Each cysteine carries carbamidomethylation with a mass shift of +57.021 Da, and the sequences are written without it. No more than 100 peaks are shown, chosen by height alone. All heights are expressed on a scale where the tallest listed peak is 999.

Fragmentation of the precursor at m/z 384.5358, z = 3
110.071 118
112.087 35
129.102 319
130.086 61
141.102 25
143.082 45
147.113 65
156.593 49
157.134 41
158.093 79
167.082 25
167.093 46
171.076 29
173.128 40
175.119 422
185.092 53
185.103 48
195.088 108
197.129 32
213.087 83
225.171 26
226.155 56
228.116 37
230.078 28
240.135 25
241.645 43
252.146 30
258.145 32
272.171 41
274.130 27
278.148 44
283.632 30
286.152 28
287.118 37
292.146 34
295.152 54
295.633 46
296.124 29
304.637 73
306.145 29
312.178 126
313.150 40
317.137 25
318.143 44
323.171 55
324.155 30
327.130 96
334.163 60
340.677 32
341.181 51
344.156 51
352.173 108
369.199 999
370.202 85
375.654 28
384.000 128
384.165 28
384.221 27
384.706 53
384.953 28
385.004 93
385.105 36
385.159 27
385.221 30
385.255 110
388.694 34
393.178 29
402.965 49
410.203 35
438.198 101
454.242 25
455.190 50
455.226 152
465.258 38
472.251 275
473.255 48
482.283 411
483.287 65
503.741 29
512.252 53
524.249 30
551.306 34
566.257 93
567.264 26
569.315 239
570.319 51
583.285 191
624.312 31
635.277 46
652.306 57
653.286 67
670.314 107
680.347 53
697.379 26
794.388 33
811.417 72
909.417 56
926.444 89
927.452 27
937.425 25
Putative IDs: {"KPDNQSLGHR": "99%"}
Mods: none | Explained intensity: 67% | Backbone bonds with an ion: 9 of 9 | Source protein: Polyhomeotic-like protein 3 (PHC3, Q8NDX5) | Location: 828-837 | Organism: Homo sapiens | Measured neutral mass: 1150.586 Da
Annotation: 110.071 [imm. H], 112.087 [imm. R-NH3], 156.593 [y2++], 158.093 [y1-NH3], 167.093 [int. GH-CO], 175.119 [y1], 185.092 [int. PD-CO], 185.103 [y3++], 195.088 [int. GH], 213.087 [int. PD], 226.155 [b2], 228.116 [b4++], 230.078 [int. DN], 240.135 [int. SLG-H2O], 241.645 [y4++], 258.145 [int. SLG], 283.632 [b5-NH3++], 292.146 [b5++], 295.152 [y2-NH3], 312.178 [y2], 323.171 [b3-H2O], 324.155 [b3-NH3], 327.130 [int. PDN], 340.677 [y6-NH3++], 341.181 [b3], 352.173 [y3-NH3], 369.199 [y3], 370.202 [y3 isotope], 438.198 [b4-NH3], 455.190 [int. PDNQ], 455.226 [b4], 465.258 [y4-NH3], 482.283 [y4], 483.287 [y4 isotope], 503.741 [y9-NH3++], 512.252 [y9++], 551.306 [y5-H2O], 566.257 [b5-NH3], 567.264 [b5-NH3 isotope], 569.315 [y5], 570.319 [y5 isotope], 583.285 [b5], 652.306 [b6-H2O], 653.286 [b6-NH3], 670.314 [b6], 680.347 [y6-NH3], 697.379 [y6], 794.388 [y7-NH3], 811.417 [y7], 909.417 [y8-NH3], 926.444 [y8], 927.452 [y8 isotope]

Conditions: The sample was sourced from Homo sapiens. Sample details: clinical group: histologically normal; time: adult; material: CD8+ T cells; extract: SDS-PAGE gel protein fractionation; method: gel fractionation, LTQ Orbitrap Elite; fraction: 06. The protease used was trypsin. The fragments were produced by HCD.